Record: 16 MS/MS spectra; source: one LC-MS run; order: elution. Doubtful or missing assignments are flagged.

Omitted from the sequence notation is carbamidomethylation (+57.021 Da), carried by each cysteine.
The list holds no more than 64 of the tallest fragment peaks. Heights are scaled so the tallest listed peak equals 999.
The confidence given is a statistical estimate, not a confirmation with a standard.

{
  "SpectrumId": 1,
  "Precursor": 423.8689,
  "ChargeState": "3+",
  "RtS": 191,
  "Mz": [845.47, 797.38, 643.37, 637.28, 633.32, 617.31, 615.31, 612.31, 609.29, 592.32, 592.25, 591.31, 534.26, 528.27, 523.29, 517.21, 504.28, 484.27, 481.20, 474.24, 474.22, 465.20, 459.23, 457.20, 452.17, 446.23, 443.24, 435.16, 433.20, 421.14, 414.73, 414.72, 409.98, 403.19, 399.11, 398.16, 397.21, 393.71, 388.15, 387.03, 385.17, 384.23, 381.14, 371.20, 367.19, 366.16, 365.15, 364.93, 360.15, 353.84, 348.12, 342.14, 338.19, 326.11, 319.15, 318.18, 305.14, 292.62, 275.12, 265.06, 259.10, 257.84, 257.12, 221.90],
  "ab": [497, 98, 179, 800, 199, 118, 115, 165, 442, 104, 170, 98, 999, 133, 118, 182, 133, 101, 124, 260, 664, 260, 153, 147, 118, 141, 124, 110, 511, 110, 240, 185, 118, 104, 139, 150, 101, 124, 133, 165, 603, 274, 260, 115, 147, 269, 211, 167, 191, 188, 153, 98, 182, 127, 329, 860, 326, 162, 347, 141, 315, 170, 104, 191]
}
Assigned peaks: y3 +GNK = 318.18; y4 +N[Deamidated] = 433.20; y5 +T = 534.26; y6 +V = 633.32; b2 +HH = 275.12; b3 +Q = 403.19; b4 +A = 474.22; b5 +Y = 637.28; b5^2 = 319.15; y6-H2O = 615.31; b2-H2O = 257.12; b3-H2O = 385.17; b4-NH3 = 457.20; a4 = 446.23; a5 = 609.29; internal TN[Deamidated]GN = 388.15
Top candidate: HHQAYVTN[Deamidated]GNK (very high)

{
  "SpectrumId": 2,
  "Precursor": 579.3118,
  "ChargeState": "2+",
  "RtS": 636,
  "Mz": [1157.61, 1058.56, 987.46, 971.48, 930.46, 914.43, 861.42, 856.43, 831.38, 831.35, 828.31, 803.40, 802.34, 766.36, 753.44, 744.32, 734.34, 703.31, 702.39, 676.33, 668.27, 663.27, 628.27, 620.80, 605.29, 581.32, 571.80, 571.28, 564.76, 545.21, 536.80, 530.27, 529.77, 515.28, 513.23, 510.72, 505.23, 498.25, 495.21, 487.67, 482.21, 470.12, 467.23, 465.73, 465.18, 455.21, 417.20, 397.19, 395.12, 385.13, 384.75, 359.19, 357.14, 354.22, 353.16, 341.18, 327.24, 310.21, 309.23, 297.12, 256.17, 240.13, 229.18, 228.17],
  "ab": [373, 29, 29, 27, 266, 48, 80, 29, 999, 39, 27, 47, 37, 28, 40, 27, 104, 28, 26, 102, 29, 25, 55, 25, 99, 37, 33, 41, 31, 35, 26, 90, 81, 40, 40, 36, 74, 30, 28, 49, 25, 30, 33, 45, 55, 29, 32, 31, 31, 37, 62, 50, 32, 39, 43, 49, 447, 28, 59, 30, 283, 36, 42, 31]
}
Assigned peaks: y6 = 605.29; y7 +E = 734.34; y8 +P = 831.38; y9 +V = 930.46; y9^2 = 465.73; y10 +K = 1058.56; y10^2 = 529.77; b2 +VK = 228.17; b3 +V = 327.24; b3-H2O = 309.23; b3-NH3 = 310.21; precursor = 1157.61; internal PEGTQ = 513.23; y10^2 13C = 530.27
Top candidate: VKVPEGTQN[Deamidated]GK (moderate) / VKVPEGTQ[Deamidated]NGK (very low)
The doubt is over which residue is modified.

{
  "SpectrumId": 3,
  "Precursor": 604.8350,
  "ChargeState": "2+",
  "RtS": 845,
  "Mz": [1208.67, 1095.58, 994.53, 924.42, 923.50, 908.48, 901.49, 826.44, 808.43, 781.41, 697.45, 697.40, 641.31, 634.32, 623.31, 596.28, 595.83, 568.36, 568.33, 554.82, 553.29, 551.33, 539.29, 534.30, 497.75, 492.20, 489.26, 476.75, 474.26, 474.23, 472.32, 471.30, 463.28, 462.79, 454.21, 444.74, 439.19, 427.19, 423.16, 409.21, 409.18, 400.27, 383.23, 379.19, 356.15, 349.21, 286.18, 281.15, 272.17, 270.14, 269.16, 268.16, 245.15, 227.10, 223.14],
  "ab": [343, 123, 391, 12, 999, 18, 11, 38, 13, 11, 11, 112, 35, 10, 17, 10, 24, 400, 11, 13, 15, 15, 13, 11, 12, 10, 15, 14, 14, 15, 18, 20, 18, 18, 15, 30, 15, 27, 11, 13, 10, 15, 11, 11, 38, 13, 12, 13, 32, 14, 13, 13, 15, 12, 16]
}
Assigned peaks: y2 +PR = 272.17; y3 +K = 400.27; y4 +A = 471.30; y5 +P = 568.36; y6 +E = 697.40; y6^2 = 349.21; y7 +E = 826.44; y8 +P = 923.50; y9 +A = 994.53; y10 +T = 1095.58; b3 +ITA = 286.18; b4 +P = 383.23; b6 +EE = 641.31; y5-NH3 = 551.33; y7-H2O = 808.43; y9-NH3^2 = 489.26; y10-H2O^2 = 539.29; b3-H2O = 268.16; b6-H2O = 623.31; precursor-H2O^2 = 595.83; precursor = 1208.67; internal PE = 227.10; internal TAP = 270.14; internal PEE = 356.15; internal APEE = 427.19
Top candidate: ITAPEEPAKPR (very high)

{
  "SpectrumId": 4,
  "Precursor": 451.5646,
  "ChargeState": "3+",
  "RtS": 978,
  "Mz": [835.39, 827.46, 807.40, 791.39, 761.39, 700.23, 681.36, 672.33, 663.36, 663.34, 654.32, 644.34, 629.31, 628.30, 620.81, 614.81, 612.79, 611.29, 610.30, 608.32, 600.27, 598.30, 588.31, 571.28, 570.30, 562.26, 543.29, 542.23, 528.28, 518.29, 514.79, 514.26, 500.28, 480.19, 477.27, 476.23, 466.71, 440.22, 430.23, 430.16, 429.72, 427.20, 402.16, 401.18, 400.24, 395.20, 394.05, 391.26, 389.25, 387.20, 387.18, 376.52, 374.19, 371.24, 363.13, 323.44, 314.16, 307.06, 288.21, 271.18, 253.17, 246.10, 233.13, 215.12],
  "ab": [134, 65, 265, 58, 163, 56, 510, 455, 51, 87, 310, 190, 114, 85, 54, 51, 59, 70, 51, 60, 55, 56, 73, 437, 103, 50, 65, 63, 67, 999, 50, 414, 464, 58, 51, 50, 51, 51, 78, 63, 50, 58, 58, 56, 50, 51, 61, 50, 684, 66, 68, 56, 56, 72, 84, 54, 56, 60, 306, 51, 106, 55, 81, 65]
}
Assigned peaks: y2 +IR = 288.21; y3 +T = 389.25; y4 +E = 518.29; y5 +Y = 681.36; b4 = 514.26; b5 +G = 571.28; b6 +T = 672.33; b7 +Y = 835.39; y2-NH3 = 271.18; y4-H2O = 500.28; y5-H2O = 663.34; y10-H2O^2 = 611.29; b2-NH3 = 253.17; b6-H2O = 654.32; a3 = 371.24; a5 = 543.29; a6 = 644.34; a7 = 807.40; internal REN[Deamidated] = 401.18
Top candidate: IREN[Deamidated]GTYETIR (high)

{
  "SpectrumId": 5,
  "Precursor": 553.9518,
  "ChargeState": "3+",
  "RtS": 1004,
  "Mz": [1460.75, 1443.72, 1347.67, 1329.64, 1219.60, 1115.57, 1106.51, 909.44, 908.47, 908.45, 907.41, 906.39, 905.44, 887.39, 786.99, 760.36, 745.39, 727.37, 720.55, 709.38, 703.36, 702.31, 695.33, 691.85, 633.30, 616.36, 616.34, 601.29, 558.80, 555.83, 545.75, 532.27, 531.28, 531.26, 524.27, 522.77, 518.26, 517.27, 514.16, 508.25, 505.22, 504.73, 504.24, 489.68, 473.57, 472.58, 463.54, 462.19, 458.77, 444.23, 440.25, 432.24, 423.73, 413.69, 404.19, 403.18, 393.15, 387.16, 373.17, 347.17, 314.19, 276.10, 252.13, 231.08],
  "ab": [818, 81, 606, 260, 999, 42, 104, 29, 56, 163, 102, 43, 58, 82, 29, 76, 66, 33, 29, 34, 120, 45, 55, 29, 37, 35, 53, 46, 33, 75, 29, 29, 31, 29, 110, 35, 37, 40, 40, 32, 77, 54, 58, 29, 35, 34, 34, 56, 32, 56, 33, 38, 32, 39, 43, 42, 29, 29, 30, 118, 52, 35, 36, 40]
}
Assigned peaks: y3 +GDR = 347.17; y4 +N[Deamidated] = 462.19; y8 = 905.44; y10^2 +GV = 531.28; y12 +GT = 1219.60; y13 +Q = 1347.67; y14 +L = 1460.75; y6-NH3 = 702.31; y14-NH3 = 1443.72
Top candidate: AQLQGTGVSVTRN[Deamidated]GDR (low)

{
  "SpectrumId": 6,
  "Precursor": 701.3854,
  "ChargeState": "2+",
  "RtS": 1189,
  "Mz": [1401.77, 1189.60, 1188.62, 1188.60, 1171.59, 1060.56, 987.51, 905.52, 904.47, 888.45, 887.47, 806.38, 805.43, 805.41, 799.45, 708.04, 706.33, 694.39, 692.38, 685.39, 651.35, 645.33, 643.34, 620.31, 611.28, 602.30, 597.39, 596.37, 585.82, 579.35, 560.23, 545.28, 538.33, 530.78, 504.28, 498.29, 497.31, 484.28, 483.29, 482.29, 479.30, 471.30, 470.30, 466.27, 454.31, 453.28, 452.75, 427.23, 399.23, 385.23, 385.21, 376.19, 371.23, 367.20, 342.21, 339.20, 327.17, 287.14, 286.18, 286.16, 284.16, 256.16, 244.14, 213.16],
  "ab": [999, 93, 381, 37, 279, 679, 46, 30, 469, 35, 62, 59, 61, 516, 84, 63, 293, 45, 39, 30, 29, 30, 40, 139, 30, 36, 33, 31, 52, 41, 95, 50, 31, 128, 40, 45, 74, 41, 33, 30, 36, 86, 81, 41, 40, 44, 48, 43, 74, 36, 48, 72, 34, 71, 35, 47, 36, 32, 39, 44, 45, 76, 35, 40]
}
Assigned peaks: y3 +NDK = 376.19; y4 +K = 504.28; y6 +SD = 706.33; y7 +V = 805.41; y8 +V = 904.47; y10 +GV = 1060.56; y10^2 = 530.78; y11 +Q = 1188.62; y12^2 +L = 651.35; b2 +VL = 213.16; b5 +QGV = 497.31; b6 +V = 596.37; y11-NH3 = 1171.59; y11-H2O^2 = 585.82; b5-H2O = 479.30; b6-NH3 = 579.35; precursor-NH3^2 = 692.38
Top candidate: VLQGVVVSDKNDK via the M+1 peak (low) / VLQ[Deamidated]GVVVSDKNDK (very low)
Either deamidation, or the instrument picked a heavier isotope.

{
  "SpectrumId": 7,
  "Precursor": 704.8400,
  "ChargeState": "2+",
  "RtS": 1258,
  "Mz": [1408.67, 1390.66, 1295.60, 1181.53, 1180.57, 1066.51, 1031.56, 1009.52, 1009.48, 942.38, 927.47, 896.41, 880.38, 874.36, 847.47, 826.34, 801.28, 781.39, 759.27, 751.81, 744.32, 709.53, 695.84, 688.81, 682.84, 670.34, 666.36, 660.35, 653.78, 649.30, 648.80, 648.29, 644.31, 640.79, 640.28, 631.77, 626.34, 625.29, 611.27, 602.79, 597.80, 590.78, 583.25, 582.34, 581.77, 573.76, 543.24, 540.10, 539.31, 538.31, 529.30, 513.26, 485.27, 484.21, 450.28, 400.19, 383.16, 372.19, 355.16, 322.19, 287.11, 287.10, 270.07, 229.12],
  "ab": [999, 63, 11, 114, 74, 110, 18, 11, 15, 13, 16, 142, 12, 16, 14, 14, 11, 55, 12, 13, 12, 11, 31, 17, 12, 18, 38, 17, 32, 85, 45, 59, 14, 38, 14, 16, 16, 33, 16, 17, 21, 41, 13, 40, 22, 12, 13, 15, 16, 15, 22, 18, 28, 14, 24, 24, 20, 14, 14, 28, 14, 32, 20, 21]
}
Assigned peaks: y2 +FR = 322.19; y3 +K = 450.28; y5 +ES = 666.36; y6 +D = 781.39; y7 +D = 896.41; y8 +L = 1009.48; y9 +G = 1066.51; y10 +N = 1180.57; y10^2 = 590.78; y11 +N[Deamidated] = 1295.60; y11^2 = 648.29; b2 +LN[Deamidated] = 229.12; b4 +NG = 400.19; b5 +L = 513.26; y10-H2O^2 = 581.77; b4-NH3 = 383.16; b6-NH3 = 611.27; b9-NH3 = 942.38; precursor-H2O^2 = 695.84; precursor = 1408.67; internal N[Deamidated]NG = 287.10
Top candidate: LN[Deamidated]NGLDDESKFR (very high)

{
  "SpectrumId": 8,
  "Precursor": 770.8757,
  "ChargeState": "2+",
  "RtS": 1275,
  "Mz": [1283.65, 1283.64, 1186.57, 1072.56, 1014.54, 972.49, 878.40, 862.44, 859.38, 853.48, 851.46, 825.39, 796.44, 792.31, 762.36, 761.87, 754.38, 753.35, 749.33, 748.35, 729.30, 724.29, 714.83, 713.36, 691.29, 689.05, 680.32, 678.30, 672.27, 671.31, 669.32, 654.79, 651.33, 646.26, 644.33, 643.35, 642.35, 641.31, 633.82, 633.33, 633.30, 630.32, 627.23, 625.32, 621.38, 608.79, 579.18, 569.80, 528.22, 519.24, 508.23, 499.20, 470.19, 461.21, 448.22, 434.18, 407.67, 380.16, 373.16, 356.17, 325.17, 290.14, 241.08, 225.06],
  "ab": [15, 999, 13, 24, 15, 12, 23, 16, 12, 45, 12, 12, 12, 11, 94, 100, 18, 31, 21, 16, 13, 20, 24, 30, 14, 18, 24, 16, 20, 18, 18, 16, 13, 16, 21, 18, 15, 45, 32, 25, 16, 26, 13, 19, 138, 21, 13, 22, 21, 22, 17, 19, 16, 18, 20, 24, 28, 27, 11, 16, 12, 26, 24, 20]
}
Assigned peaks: y5 = 621.38; y7 +TE = 851.46; y8 +Y = 1014.54; y10 +N[Deamidated]G = 1186.57; y11 +P = 1283.64; b4 = 470.19; y11-H2O^2 = 633.33; y11-NH3^2 = 633.82; b2-NH3 = 241.08; b6-H2O = 672.27; precursor-H2O^2 = 761.87; precursor-NH3^2 = 762.36
Top candidate: EQPN[Deamidated]GYTEPVLHR (high)

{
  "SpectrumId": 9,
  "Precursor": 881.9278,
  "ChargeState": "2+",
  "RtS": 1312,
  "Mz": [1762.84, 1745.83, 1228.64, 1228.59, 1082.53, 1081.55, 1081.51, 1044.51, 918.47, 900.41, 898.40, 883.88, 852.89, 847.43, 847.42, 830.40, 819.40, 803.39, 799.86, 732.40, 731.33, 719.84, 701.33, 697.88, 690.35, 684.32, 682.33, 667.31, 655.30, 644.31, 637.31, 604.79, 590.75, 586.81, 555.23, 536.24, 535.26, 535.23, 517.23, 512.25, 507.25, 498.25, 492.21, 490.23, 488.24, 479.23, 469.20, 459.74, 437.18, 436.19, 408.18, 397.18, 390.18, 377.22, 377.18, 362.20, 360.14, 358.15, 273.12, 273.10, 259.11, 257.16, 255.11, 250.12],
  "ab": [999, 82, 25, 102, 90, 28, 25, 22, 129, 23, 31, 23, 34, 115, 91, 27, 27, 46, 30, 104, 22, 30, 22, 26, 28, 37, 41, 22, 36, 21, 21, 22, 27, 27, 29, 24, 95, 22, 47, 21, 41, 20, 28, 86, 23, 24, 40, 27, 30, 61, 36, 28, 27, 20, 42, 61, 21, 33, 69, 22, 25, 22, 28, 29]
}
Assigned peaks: y3 +SQK = 362.20; y7 = 732.40; y8 +N[Deamidated] = 847.43; y9 +A = 918.47; y9^2 = 459.74; y10 +Y = 1081.51; y11 +F = 1228.59; b3 +ASN = 273.12; b5 +YV = 535.26; b6 +F = 682.33; b13^2 = 701.33; y2-H2O = 257.16; y8-NH3 = 830.40; b3-H2O = 255.11; b8-H2O = 898.40; b15-H2O^2 = 799.86; precursor = 1762.84; internal NYV = 377.18
Top candidate: ASNYVFYAN[Deamidated]GNKASQK (high)

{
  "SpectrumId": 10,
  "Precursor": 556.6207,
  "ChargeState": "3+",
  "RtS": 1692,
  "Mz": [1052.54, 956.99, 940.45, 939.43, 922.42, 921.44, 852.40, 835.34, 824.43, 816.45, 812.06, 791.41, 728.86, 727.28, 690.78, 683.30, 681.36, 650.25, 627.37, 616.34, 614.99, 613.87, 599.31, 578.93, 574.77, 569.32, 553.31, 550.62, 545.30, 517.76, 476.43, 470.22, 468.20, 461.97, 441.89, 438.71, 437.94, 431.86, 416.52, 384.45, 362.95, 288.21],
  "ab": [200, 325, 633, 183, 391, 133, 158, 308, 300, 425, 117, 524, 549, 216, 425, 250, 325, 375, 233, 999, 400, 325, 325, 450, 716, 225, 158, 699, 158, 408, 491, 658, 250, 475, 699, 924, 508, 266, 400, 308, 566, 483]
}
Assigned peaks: y2 +LR = 288.21; y4 +EQ = 545.30; y5 +A = 616.34; y7 +SL = 816.45; b8 = 852.40; b9 +S = 939.43; b9^2 = 470.22; b10 +L = 1052.54; y5-NH3 = 599.31; b9-H2O = 921.44; b9-NH3 = 922.42; b10-H2O^2 = 517.76; precursor-H2O^3 = 550.62; internal MHAQ = 468.20
Top candidate: IVMHAQN[Deamidated]GSLAEQLR (low) / IVMHAQ[Deamidated]NGSLAEQLR (very low)
The doubt is over which residue is modified.

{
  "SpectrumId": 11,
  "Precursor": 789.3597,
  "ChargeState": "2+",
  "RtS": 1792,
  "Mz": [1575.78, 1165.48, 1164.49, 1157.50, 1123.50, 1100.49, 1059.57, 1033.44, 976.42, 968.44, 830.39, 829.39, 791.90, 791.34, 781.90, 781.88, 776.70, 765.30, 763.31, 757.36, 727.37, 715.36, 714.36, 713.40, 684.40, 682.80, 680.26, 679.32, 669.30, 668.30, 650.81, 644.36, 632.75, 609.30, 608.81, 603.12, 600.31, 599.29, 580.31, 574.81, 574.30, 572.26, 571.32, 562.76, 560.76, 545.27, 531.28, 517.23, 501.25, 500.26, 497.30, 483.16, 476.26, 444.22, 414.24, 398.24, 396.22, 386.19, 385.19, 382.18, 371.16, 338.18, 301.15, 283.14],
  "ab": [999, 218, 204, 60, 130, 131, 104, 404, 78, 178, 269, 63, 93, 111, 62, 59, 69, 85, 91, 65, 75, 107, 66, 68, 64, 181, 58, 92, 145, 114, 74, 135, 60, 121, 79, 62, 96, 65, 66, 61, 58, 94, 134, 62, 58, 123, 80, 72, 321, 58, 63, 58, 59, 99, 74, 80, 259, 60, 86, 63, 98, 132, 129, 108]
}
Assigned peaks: y2 +YR = 338.18; y3 +Y = 501.25; y4 +V = 600.31; y5 +N = 714.36; y6 +N[Deamidated] = 829.39; y7 +M[Oxidation] = 976.42; y8 +G = 1033.44; y8^2 = 517.23; y9 +M = 1164.49; y11^2 +SI = 682.80; b4 = 301.15; b5 +I = 414.24; b6 +M = 545.27; y9-CH4SO = 1100.49; y11-CH4SO^2 = 650.81; b4-H2O = 283.14; b5-H2O = 396.22; precursor-CH4SO^2 = 757.36
Top candidate: AAASIMGM[Oxidation]N[Deamidated]NVYYR (high) / AAASIMGM[Oxidation]NN[Deamidated]VYYR (very low)
The doubt is over which residue is modified.

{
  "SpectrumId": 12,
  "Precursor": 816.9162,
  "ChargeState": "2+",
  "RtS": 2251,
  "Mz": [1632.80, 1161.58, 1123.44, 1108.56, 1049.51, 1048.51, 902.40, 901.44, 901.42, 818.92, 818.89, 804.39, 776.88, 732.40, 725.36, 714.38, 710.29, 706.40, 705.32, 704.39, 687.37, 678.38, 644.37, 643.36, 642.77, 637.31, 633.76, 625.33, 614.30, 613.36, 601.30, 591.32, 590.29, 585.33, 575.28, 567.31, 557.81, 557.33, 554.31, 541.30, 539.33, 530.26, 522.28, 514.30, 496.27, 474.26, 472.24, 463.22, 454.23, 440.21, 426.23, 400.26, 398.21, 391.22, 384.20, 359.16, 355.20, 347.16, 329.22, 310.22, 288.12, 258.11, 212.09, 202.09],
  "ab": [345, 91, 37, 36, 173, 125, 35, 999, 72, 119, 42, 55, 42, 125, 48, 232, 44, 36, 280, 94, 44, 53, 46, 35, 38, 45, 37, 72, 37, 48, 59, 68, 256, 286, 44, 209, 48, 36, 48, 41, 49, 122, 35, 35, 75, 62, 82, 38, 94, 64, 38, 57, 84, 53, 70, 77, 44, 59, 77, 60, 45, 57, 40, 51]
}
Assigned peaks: y5 = 590.29; y6 +N[Deamidated] = 705.32; y7 +V = 804.39; y8 +P = 901.44; y9 +F = 1048.51; b5 = 472.24; b6 +L = 585.33; b7 +F = 732.40; b5-H2O = 454.23; b6-H2O = 567.31; b7-H2O = 714.38; a6 = 557.33; internal AEG = 258.11; internal EGT = 288.12; internal PVN[Deamidated]Q = 440.21
Top candidate: LAEGTLFPVN[Deamidated]QTADR (high)

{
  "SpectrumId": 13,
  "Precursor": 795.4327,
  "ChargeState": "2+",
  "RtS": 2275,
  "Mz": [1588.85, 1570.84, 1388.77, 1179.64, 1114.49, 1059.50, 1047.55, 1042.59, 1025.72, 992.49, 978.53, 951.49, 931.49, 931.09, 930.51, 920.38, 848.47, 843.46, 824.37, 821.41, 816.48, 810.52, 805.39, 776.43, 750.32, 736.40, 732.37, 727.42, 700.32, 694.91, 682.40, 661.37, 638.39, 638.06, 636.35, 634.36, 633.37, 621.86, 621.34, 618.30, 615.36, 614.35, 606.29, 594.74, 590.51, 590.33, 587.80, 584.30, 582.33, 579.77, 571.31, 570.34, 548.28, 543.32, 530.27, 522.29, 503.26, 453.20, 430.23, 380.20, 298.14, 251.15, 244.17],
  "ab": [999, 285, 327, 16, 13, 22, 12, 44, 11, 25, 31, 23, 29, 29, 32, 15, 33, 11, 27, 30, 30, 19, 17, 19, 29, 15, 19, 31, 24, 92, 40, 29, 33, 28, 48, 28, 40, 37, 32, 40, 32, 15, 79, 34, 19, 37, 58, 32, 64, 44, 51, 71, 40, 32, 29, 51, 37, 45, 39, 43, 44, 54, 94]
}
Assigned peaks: y2 +PK = 244.17; y4 +AD = 430.23; y5 +I = 543.32; y6 +A = 614.35; y7 +L = 727.42; y10 +LSN[Deamidated] = 1042.59; y11 +H = 1179.64; y11^2 = 590.33; b3 +EAP = 298.14; b5 +IH = 548.28; b6 +L = 661.37; b10 = 1047.55; b5-H2O = 530.27; a6 = 633.37
Top candidate: EAPIHLSN[Deamidated]LAIADPK (moderate)

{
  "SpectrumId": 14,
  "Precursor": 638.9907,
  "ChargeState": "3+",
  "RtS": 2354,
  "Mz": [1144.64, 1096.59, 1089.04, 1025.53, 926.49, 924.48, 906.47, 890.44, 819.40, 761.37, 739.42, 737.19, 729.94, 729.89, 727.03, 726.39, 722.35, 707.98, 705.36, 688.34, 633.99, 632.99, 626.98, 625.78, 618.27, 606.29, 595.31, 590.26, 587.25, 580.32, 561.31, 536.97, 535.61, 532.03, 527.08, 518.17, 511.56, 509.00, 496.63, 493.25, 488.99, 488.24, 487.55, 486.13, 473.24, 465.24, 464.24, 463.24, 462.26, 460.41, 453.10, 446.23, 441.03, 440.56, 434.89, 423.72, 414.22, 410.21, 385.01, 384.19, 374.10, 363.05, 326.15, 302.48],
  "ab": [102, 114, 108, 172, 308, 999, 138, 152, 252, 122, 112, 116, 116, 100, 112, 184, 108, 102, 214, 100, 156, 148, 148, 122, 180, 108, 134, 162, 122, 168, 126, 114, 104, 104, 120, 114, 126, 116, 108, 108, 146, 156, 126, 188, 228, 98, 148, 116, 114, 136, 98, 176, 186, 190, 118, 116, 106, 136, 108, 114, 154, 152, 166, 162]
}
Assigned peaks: y6 = 726.39; y7^2 +T = 414.22; y8 +P = 924.48; y9 +T = 1025.53; y10 +A = 1096.59; b6 = 606.29; b7 +V = 705.36; b8 +N = 819.40; b8^2 = 410.21; b9 +A = 890.44; y8-H2O = 906.47; b4-H2O = 384.19; b7-NH3 = 688.34; precursor-H2O^3 = 632.99; internal PTFF = 493.25
Top candidate: GSKEFGVNATPTFFIN[Deamidated]GK (moderate)

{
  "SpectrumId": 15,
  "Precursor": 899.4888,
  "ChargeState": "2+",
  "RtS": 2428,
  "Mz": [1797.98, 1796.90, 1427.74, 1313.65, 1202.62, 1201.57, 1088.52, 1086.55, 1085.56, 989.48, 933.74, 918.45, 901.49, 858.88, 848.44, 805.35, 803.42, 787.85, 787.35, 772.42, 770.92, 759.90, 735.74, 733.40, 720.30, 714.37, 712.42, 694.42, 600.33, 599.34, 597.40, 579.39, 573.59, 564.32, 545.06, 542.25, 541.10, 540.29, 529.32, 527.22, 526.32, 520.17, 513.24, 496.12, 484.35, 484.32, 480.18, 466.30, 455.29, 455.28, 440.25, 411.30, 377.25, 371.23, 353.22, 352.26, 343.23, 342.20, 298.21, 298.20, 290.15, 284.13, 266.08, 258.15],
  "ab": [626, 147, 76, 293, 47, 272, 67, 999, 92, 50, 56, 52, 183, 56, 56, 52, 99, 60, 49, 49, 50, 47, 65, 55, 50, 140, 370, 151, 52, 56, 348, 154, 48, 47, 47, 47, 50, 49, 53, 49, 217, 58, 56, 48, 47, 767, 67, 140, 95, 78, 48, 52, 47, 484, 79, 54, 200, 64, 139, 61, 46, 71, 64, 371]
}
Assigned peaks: y9 = 803.42; y10 +N[Deamidated] = 918.45; y11 +A = 989.48; y12 +P = 1086.55; y13 +D = 1201.57; y15 +IL = 1427.74; y15^2 = 714.37; y16^2 +I = 770.92; b3 +SVA = 258.15; b4 +I = 371.23; b5 +I = 484.32; b6 +L = 597.40; b7 +D = 712.42; y7-NH3 = 600.33; b4-H2O = 353.22; b5-H2O = 466.30; b6-H2O = 579.39; b7-H2O = 694.42; a4 = 343.23; internal DPA = 284.13; internal AII = 298.21; internal ILD = 342.20; internal AIIL = 411.30
Top candidate: SVAIILDPAN[Deamidated]ADGSVGAVK (high)

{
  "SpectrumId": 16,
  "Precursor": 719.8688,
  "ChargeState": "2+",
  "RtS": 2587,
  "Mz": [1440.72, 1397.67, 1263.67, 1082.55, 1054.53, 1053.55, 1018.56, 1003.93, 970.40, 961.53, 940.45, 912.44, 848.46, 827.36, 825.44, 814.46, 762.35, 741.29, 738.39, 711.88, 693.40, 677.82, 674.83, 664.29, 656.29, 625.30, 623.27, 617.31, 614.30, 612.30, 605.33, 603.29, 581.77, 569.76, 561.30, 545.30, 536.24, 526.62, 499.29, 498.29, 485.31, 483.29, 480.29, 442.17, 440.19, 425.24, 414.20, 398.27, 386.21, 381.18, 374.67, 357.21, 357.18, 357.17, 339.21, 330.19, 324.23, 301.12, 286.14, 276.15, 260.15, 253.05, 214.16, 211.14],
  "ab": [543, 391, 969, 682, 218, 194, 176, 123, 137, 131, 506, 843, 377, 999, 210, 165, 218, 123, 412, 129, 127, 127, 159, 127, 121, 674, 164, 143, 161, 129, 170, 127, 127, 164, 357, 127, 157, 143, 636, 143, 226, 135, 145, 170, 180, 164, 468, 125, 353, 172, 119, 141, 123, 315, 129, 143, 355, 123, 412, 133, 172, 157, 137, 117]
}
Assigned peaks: y3 +SM[Oxidation]K = 381.18; y5 +PF = 625.30; y6 +L = 738.39; y8 +SS = 912.44; y10 +GI = 1082.55; b3 +N[Deamidated]GL = 286.14; b4 +A = 357.17; b5 +G = 414.20; b7 +IS = 614.30; y9-CH4SO = 961.53
Top candidate: N[Deamidated]GLAGISSLPFSM[Oxidation]K (high)

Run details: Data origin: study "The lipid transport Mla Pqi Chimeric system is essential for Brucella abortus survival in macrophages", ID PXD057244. The sample is from Brucella abortus. Recorded for this sample: material: cell lysate; extract: Strep-tag affinity pull-down of MpcA (MagStrep XT beads). The peptides result from digestion with trypsin. The experiment used timsTOF Pro as its mass spectrometer.